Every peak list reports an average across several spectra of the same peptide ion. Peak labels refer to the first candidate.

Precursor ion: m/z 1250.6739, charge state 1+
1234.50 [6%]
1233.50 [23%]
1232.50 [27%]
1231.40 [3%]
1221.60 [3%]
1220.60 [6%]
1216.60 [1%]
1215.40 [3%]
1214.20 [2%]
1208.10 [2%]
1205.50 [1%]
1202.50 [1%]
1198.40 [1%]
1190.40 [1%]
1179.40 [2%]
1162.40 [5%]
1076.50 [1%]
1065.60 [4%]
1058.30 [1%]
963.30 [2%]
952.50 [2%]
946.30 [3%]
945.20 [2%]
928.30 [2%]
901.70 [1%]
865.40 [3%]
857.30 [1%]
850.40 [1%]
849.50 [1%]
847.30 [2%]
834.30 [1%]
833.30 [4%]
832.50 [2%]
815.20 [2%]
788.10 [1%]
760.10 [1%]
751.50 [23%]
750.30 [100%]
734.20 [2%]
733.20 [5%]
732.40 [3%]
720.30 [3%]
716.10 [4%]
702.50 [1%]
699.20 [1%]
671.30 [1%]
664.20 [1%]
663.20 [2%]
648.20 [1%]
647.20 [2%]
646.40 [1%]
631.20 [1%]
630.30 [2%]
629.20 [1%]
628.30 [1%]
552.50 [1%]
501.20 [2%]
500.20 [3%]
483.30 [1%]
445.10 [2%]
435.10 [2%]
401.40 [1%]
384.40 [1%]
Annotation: 750.30: y6, 733.20: b7-H2O, 1232.50: precursor-H2O, 734.20: b7-H2O iso1
Proposed peptides:
#1 ANISDSYVLLR (99%)
Modified residues: none
Chemical formula: C55H91N15O18
Explained intensity: 45%
From protein: SsrA-binding protein (smpB, P0A832)
Position in protein: 49-59
Species: Escherichia coli
Order not shown by the fragments: A1-D5, S6-R11

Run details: Taxonomy: Escherichia coli. Frag. method: CID. Fragment masses are of low resolution, good to about 0.5 m/z.